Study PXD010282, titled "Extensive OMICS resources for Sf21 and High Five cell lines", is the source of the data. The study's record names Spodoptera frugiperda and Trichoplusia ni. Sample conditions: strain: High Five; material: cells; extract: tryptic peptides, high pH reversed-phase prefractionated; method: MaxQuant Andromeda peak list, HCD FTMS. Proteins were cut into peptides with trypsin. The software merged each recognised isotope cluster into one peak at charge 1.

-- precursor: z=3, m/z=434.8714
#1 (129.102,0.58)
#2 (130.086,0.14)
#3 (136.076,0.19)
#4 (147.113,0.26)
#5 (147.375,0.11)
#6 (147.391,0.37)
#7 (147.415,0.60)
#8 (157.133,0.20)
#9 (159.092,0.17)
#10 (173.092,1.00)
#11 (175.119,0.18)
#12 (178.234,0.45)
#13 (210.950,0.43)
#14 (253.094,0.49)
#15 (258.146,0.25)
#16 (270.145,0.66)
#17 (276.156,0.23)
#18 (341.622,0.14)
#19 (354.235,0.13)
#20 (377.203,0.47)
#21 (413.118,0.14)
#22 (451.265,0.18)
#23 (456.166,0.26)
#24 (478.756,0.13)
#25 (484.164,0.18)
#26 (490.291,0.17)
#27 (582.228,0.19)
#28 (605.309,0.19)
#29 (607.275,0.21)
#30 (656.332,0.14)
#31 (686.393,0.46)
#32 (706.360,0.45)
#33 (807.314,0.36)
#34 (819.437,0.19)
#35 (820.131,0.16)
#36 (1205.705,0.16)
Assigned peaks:
y1-H2O	129.10
y1-NH3	130.09
y1	147.11
y2-H2O	258.15
y2	276.16
y3	377.20
a4	456.17
y8^2	478.76
b4	484.16
y4	490.29
y5	605.31
y10-H2O^2	607.28
y6	706.36
y7	819.44
Likeliest peptide: AC(+57.02)DHITDLTEK [99%]
Modified residues: carbamidomethylation on C2 | Chemical formula: C53H87N15O21S | Mass error: +0.2 ppm | Share of listed intensity explained: 35%